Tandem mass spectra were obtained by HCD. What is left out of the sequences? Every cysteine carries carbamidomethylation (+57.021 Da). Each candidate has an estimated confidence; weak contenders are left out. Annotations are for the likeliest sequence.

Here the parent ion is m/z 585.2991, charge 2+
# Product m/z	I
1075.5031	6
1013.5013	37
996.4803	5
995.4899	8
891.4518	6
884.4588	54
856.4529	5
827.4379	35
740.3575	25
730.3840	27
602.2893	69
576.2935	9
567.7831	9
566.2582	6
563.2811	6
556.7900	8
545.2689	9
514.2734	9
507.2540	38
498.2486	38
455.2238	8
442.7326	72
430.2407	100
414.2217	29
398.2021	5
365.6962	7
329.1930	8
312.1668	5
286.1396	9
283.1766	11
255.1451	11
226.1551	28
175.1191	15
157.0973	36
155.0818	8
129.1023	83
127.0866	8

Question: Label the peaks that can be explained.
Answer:
int. GP-CO: 127.0866
a2+: 129.1023
int. GP: 155.0818
b2+: 157.0973
y1+: 175.1191
int. PK: 226.1551
y2-NH3+: 255.1451
int. GPK: 283.1766
b3+: 286.1396
y3-NH3+: 312.1668
y3+: 329.1930
y7++: 365.6962
int. PKGD: 398.2021
y8++: 414.2217
y4+: 430.2407
y9++: 442.7326
b11++: 498.2486
y10++: 507.2540
y5+: 545.2689
y11++: 556.7900
precursor-H2O++: 576.2935
y6+: 602.2893
y7+: 730.3840
b8+: 740.3575
y8+: 827.4379
y9+: 884.4588
y10-NH3+: 996.4803
y10+: 1013.5013

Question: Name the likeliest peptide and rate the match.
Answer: GVEGPKGDTGPR 99%